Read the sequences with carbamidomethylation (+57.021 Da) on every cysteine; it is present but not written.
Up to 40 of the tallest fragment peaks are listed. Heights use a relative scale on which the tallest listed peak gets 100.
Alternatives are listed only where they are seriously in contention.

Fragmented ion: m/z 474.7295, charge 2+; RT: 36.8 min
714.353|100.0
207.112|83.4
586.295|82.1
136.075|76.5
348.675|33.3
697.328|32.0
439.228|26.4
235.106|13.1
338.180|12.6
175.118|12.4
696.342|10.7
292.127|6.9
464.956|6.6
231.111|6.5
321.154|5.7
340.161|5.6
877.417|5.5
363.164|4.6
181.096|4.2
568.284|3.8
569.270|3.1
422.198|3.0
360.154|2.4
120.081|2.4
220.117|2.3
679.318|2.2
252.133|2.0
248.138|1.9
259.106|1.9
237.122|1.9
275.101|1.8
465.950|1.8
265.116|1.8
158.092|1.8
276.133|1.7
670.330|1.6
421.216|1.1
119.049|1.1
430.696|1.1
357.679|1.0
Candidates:
* AYQFTYR, 0.99
Elemental formula: C45H61N11O12
Calculated monoisotopic mass: 947.4501 Da
Error: -6.0 ppm
Cleavages seen: 6 of 6
Taxon: Homo sapiens
Neutral mass: 947.444 Da
Marked peaks:
- 175.118: y1
- 338.180: y2
- 439.228: y3
- 586.295: y4
- 714.353: y5
- 357.679: y5^2
- 877.417: y6
- 235.106: b2
- 363.164: b3
- 158.092: y1-NH3
- 321.154: y2-NH3
- 421.216: y3-H2O
- 422.198: y3-NH3
- 568.284: y4-H2O
- 569.270: y4-NH3
- 696.342: y5-H2O
- 697.328: y5-NH3
- 348.675: y5-H2O^2
- 430.696: y6-NH3^2
- 207.112: a2
- 237.122: TY-CO internal
- 248.138: QF-CO internal
- 265.116: TY internal
- 276.133: QF internal
- 292.127: YQ internal
- 120.081: imm(F)
- 136.075: imm(Y)

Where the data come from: Derived from Homo sapiens. Fragment ions were generated by HCD.